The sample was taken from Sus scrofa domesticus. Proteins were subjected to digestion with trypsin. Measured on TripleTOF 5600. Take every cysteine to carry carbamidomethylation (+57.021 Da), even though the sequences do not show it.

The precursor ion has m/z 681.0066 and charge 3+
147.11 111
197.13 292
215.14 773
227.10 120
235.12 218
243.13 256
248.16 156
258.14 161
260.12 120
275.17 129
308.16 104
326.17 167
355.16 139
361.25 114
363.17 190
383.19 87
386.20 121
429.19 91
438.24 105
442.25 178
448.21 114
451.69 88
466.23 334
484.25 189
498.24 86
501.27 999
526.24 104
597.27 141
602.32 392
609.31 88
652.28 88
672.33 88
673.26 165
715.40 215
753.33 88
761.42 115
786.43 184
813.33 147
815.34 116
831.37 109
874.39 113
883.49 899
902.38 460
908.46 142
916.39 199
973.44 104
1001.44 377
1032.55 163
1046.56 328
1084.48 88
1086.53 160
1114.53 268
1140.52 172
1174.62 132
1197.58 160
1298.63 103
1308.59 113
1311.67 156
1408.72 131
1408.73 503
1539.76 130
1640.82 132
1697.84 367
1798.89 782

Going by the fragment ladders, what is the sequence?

The precursor, m/z 681.0066 with charge state 3+, has neutral mass 2039.998 Da.

y ions in order from the C-terminus, measured from water plus a proton (19.018):
y1 147.11: +128.09 = K
y2 275.17: +128.06 = Q
y4 501.27: +226.10 = a gap (could be E + P, in either order)
y5 602.32: +101.05 = T
y6 715.40: +113.08 = L/I
y8 883.49: +168.09 = a gap (could be A + P, in either order)
y9 1046.56: +163.07 = Y
y10 1174.62: +128.06 = Q
y11 1311.67: +137.05 = H
y12 1408.73: +97.06 = P
y13 1539.76: +131.03 = M
y14 1640.82: +101.06 = T
y15 1697.84: +57.02 = G
y16 1798.89: +101.05 = T
Step from the final y ion to the whole peptide (MH+): 242.12 = a gap (could be E + L/I, or N + Q, in either order)

Putting the steps together: [242.12]TGTMPHQY[168.09]LT[226.10]QK. This is not a full sequence. Each L may be isoleucine.

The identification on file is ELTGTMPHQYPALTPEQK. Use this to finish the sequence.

The gap of 242.12 is EL, calculated 242.127.
The gap of 168.09 is PA, calculated 168.090.
The gap of 226.10 is PE, calculated 226.095.
Whole peptide: calculated 2039.999 Da, measured 2039.998.

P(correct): 99%
Labelled peaks:
m/z 147.11: y1
m/z 215.14: a2
m/z 227.10: int(PE)
m/z 235.12: int(PH)
m/z 243.13: b2
m/z 258.14: y2-NH3
m/z 275.17: y2
m/z 326.17: b3-H2O
m/z 355.16: int(PEQ)
m/z 383.19: b4-H2O
m/z 386.20: y3-H2O
m/z 429.19: int(HQY)
m/z 442.25: y8 2+
m/z 498.24: b9 2+
m/z 501.27: y4
m/z 526.24: int(PHQY)
m/z 602.32: y5
m/z 715.40: y6
m/z 883.49: y8
m/z 1046.56: y9
m/z 1140.52: b10-H2O
m/z 1174.62: y10
m/z 1311.67: y11
m/z 1408.73: y12
m/z 1539.76: y13
m/z 1640.82: y14
m/z 1697.84: y15
m/z 1798.89: y16